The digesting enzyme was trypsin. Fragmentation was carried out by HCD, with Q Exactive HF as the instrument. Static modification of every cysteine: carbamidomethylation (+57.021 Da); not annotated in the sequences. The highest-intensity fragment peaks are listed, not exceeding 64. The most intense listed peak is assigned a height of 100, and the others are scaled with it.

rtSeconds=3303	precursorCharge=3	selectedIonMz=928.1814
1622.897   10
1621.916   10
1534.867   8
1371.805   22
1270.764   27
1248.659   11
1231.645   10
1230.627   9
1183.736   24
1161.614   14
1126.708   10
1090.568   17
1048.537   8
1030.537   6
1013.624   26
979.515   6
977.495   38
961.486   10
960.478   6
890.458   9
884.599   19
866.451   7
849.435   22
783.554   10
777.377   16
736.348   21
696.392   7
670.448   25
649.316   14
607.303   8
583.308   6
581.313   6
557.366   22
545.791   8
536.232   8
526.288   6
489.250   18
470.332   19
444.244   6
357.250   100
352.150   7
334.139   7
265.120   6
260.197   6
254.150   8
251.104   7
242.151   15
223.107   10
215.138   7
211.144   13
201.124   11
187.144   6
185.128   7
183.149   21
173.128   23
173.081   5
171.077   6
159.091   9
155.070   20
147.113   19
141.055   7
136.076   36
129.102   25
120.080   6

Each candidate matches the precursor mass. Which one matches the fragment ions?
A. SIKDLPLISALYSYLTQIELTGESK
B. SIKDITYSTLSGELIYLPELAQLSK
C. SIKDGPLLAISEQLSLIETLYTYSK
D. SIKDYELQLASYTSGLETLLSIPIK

Answer: D

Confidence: near certain, 99%
Matched peaks: {"y1-H2O": 129.102, "Imm-Y": 136.076, "y1": 147.113, "a2": 173.128, "internal-IP-CO": 183.149, "internal-LA": 185.128, "internal-TL-CO": 187.144, "b2": 201.124, "internal-IP": 211.144, "internal-TL": 215.138, "internal-SY-CO": 223.107, "internal-LQ": 242.151, "internal-SY": 251.104, "y2": 260.197, "internal-YT": 265.120, "internal-SYT-H2O": 334.139, "internal-SYT": 352.150, "y3": 357.250, "b4": 444.244, "y4": 470.332, "b8++": 489.250, "internal-KDYE": 536.232, "b9++": 545.791, "y5": 557.366, "b10++": 581.313, "b5": 607.303, "y6": 670.448, "b6": 736.348, "b7": 849.435, "b8-NH3": 960.478, "b8": 977.495, "y9": 1013.624, "b19-NH3++": 1048.537, "b9": 1090.568, "y10": 1126.708, "b10": 1161.614, "y11": 1183.736, "b11-H2O": 1230.627, "b11": 1248.659, "y12": 1270.764, "y13": 1371.805, "y14": 1534.867, "y15": 1621.916}